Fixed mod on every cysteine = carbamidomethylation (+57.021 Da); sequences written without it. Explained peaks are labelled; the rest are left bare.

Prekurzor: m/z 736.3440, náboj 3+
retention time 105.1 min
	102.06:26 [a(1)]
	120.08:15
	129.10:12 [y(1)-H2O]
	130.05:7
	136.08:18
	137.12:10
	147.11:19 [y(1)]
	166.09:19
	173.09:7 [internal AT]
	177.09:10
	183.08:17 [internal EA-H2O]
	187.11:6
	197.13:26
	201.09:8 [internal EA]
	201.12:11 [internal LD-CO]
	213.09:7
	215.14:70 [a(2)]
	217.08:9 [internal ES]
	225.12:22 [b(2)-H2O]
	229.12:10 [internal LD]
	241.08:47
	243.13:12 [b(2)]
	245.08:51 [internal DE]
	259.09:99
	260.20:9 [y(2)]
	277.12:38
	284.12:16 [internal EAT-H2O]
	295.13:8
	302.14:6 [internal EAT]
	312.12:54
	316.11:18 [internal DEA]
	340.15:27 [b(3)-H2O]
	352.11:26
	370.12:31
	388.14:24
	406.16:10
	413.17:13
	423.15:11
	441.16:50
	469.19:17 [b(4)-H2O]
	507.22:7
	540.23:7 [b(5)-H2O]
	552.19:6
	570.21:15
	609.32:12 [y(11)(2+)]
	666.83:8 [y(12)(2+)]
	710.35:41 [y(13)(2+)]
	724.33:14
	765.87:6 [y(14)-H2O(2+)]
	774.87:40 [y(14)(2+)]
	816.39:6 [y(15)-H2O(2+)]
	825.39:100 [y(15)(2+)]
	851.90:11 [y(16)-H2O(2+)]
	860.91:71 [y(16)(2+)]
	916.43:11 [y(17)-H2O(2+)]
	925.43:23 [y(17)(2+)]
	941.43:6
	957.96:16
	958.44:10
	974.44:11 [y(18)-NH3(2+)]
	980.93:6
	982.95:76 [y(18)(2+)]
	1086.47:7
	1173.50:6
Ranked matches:
  ELDEATESN(+0.98)EAMGREVNALK	probable
  ELDEATESNEAMGREVN(+0.98)ALK	unlikely
Formula: C89H147N25O38S
Calculated monoisotopic mass: 2206.0060 Da
Bonds covered: 10 of 19
Protein: Myosin-11 (MYH11, P35749)
Neutral mass: 2206.010 Da

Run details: Derived from Homo sapiens. Protease used: trypsin. The spectra were recorded with HCD fragmentation.